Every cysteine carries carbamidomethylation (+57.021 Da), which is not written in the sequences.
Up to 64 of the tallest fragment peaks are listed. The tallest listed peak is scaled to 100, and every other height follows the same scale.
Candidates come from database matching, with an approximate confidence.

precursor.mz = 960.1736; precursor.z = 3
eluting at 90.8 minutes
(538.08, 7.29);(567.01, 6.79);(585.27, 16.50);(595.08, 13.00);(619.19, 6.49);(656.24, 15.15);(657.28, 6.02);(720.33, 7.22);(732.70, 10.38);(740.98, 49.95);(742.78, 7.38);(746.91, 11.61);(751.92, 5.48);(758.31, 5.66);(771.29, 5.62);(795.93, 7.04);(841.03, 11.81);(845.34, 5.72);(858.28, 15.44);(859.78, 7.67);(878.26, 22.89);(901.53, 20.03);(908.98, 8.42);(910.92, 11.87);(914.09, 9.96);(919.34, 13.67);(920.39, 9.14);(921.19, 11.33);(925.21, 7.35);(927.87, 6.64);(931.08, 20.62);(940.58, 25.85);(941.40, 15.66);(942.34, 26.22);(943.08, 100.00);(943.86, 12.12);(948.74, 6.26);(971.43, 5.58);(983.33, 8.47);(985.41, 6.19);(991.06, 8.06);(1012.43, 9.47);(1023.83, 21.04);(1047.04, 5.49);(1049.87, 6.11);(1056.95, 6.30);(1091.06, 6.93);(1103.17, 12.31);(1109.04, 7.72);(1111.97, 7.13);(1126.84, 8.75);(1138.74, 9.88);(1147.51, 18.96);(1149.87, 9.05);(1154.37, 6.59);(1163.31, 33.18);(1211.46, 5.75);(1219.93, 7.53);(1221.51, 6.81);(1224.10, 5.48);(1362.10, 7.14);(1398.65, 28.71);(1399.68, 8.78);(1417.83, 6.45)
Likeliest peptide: DIIVISGGPWFNVPQGNLDSLAPAAQAK
Est. probability: 90%
Modified residues: none
Molecular formula: C131H204N34O39
Theoretical neutral mass: 2877.5025 Da
Intensity explained: 31%
Bond coverage: 9 of 27
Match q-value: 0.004
Neutral mass: 2877.499 Da
Stretches of unproven order: D1-I5, S6-G7, G8-W10, F11-V13, P14-G16, N17-L18, S20-L21, P23-K28
Peak labels:
m/z 585.27: y6
m/z 656.24: y7
m/z 971.43: y10
m/z 740.98: y15²⁺
m/z 921.19: y18²⁺
m/z 1091.06: y21²⁺
m/z 1163.31: y23²⁺
m/z 1398.65: b13
m/z 841.03: b16²⁺
m/z 1012.43: b19²⁺
m/z 1111.97: b21²⁺
m/z 1147.51: b22²⁺
m/z 1103.17: b21-H2O²⁺
m/z 1138.74: b22-H2O²⁺
m/z 657.28: y7 13C
m/z 1399.68: b13 13C

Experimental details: Digestion enzyme: trypsin. Fragmentation by CID. Low-resolution MS/MS; allow 0.5 m/z on fragment masses.